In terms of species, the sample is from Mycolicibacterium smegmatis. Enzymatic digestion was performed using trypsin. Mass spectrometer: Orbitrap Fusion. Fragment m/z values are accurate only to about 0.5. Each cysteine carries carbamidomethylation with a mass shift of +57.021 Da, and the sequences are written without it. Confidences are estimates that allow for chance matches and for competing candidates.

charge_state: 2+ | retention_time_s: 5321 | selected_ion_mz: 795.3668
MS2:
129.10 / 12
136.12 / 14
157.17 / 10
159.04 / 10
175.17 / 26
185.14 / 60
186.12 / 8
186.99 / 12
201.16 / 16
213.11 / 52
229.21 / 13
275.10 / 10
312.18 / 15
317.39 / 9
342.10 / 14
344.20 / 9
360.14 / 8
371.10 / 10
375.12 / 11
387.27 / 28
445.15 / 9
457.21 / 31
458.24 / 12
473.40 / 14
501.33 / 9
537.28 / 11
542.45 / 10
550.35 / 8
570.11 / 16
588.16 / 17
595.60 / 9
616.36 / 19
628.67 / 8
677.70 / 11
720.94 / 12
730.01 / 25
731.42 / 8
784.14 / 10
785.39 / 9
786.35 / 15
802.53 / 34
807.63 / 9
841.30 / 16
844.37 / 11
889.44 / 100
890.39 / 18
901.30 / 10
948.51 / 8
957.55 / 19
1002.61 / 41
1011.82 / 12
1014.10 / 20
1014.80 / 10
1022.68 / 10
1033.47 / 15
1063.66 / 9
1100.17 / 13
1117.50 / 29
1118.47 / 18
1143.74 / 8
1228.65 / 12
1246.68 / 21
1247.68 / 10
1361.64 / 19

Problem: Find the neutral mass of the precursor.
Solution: From (m/z − 1.00728) × 2 we get 1588.719 Da.

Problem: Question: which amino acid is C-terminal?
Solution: Arginine, symbol R.

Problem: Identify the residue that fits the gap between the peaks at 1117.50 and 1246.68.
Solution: A gap of 129.18 fits glutamate (E), residue mass 129.04.

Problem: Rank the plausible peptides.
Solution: MPDEDLSWNDLVR [firm, 99%]

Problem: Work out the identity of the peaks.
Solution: 157.17 y1-H2O, 159.04 imm W, 175.17 y1, 201.16 a2, 229.21 b2, 344.20 b3, 387.27 y3, 445.15 a4, 570.11 b5-H2O, 588.16 b5, 616.36 y5, 730.01 y12²⁺, 786.35 parent-H2O²⁺, 802.53 y6, 889.44 y7, 890.39 y7 iso1, 1002.61 y8, 1117.50 y9, 1118.47 y9 iso1, 1228.65 y10-H2O, 1246.68 y10, 1247.68 y10 iso1, 1361.64 y11